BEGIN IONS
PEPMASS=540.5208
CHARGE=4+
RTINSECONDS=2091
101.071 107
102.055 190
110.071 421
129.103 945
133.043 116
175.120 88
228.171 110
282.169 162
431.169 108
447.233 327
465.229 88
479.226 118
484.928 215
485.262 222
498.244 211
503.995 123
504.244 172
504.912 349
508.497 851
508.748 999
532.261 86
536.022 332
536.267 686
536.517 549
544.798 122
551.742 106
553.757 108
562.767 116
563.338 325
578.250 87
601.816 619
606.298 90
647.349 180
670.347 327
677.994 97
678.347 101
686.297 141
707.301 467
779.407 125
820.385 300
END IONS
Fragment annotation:
m/z 102.055: Imm-E
m/z 110.071: Imm-H
m/z 129.103: y1-H2O
m/z 447.233: y12 3+
m/z 479.226: b7 2+
m/z 484.928: y13 3+
m/z 485.262: y13 3+ isotope
m/z 504.912: b12 3+
m/z 536.022: prec-H2O 4+
m/z 536.267: prec-NH3 4+
m/z 536.517: prec-NH3 4+ isotope
m/z 544.798: y10 2+
m/z 601.816: y11 2+
m/z 647.349: y6
m/z 670.347: y12 2+
m/z 707.301: b5
m/z 820.385: b6
Candidates, best first:
#1 YREEELHNLRGDGTGERK: 90%
Molecular formula: C89H143N31O32; Cleavages seen: 5 of 17; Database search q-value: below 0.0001; Order not fixed by the main ion series: Y1-E5, L9-D12, G13-K18

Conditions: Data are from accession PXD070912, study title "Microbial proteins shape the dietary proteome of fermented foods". Bead-beating lysis in 5% SDS, S-Trap digestion with trypsin, 1 µg peptides on 75 cm PepMap C18 nanoLC, 140 min gradient, Orbitrap Exploris 480 DDA top-15. Digestion of the proteins employed trypsin. Instrument: Orbitrap Exploris 480 (fragmentation by HCD).